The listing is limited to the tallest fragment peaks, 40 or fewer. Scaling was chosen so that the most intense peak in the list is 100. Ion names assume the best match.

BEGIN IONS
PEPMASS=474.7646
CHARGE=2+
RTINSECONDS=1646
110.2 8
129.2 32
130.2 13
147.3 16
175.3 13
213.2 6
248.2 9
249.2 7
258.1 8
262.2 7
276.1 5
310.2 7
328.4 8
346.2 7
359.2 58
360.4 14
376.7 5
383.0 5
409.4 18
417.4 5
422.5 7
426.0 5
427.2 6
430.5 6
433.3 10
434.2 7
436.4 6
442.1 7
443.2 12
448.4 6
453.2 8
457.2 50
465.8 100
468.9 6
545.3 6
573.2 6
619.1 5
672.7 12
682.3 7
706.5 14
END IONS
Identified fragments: y1-H2O at 129.2, y1 at 147.3, y2 at 248.2, y3-NH3 at 359.2, y3-NH3 iso1 at 360.4, y4 at 433.3, p-H2O 2+ at 465.8, b6 at 573.2
Plausible peptides:
  KSGRSGQTK, 0.95
Mods: none | Mass error: -0.2 ppm | Share of listed intensity explained: 45% | Backbone bonds with an ion: 4 of 8 | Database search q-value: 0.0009 | Taxon: Mus musculus | Observed mass: 947.515 Da

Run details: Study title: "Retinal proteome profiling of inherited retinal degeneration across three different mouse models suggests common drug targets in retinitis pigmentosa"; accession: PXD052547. Organism: Mus musculus. The study profiles the retinal proteome of three inherited retinal degeneration mouse models (rd10, RhoP23H/WT and Rpe65 knockout) against age- and sex-matched wild-type mice to find shared disease pathways and drug targets in retinitis pigmentosa. Cohorts were raised at two institutions and measured in three facilities with data-dependent or data-independent acquisition. The runs here are P23H heterozygous retinas from one data-dependent acquisition cohort. Sample details: material: retina; genotype: RhoP23H/WT heterozygous; health: retinitis pigmentosa model (autosomal dominant). The peptides result from digestion with trypsin. Spectra from Orbitrap Fusion Lumos, fragmentation method HCD. Fragment masses are of low resolution, good to about 0.5 m/z.